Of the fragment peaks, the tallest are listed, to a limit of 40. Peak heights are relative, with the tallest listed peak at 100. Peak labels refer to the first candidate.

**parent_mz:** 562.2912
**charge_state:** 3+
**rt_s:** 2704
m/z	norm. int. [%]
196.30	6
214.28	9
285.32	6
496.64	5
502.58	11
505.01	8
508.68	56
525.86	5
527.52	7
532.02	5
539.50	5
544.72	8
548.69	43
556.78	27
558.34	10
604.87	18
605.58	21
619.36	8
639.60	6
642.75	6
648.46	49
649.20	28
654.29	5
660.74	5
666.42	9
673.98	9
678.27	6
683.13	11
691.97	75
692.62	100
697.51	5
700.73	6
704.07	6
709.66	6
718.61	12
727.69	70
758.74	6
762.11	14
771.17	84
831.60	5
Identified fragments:
505.01 y8++
548.69 y9++
604.87 y10++
648.46 y11++
666.42 y5
683.13 y12-H2O++
691.97 y12++
718.61 y13-H2O++
727.69 y13++
762.11 y14-H2O++
771.17 y14++
Best hit: GSSASSISSRVYQVTR (0.99)
Chemical formula: C69H117N23O26
Calculated mass: 1683.8540 Da
Share of listed intensity explained: 50%
Bond coverage: 8 of 15
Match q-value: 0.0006
Source protein: Desmin (DES, A0A6J0THG0)
Precursor neutral mass: 1683.852 Da
Order not fixed by the main ion series: G1-S2, S9-V11, Y12-R16

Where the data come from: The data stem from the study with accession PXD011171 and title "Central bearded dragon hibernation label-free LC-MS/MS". The biological material was derived from Pogona vitticeps. The study profiles transcriptome and proteome changes across the hibernation season in a reptile, the central bearded dragon. Brain, heart and skeletal muscle were taken from three male animals per time point; proteomics compared late hibernation with 2 months post-arousal using label-free quantification. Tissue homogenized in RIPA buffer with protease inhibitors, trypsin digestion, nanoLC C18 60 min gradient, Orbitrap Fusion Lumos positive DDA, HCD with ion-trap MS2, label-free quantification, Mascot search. Digestion: trypsin. Tandem mass spectra were obtained on Orbitrap Fusion Lumos. Fragments were measured at unit resolution, so match them within 0.5 m/z.